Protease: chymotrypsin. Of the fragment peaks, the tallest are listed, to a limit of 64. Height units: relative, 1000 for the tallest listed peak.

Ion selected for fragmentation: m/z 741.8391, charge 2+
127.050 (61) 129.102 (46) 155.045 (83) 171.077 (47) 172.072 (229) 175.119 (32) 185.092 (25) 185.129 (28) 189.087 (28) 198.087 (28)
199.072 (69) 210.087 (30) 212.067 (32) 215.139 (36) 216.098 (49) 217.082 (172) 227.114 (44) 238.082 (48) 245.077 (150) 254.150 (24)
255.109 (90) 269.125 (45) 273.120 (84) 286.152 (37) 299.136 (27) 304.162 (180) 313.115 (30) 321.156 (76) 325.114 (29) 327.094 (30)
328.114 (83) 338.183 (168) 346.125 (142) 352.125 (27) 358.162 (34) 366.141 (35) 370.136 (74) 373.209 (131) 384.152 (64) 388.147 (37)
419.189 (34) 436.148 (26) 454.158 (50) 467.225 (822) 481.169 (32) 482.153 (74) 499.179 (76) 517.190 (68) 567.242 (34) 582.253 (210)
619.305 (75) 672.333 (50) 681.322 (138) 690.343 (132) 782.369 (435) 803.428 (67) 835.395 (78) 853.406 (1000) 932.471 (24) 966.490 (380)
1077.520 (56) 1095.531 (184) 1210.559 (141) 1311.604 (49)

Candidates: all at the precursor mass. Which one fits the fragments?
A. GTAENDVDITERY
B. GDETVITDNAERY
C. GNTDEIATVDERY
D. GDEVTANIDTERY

Chosen: C (GNTDEIATVDERY). Count the b and y ions that match: 2 for A, 2 for B, 14 for C and 2 for D.

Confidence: 99%
Fragment assignments: 853.406 y7 | 467.225 y3 | 782.369 y6 | 966.490 y8 | 172.072 b2 | 582.253 y4 | 1095.531 y9 | 217.082 int TD | 338.183 y2 | 245.077 int DE | 346.125 int TDE | 1210.559 y10 | 681.322 y5 | 255.109 b3-H2O | 273.120 b3 | 328.114 int TDE-H2O | 155.045 b2-NH3 | 835.395 y7-H2O | 321.156 y2-NH3 | 499.179 b5-H2O | 370.136 b4-H2O | 199.072 int TD-H2O | 517.190 b5 | 1077.520 y9-H2O | 216.098 int NT | 1311.604 y11 | 286.152 int ER | 388.147 b4 | 358.162 int DEI | 185.129 int IA | 198.087 int NT-H2O | 189.087 int TD-CO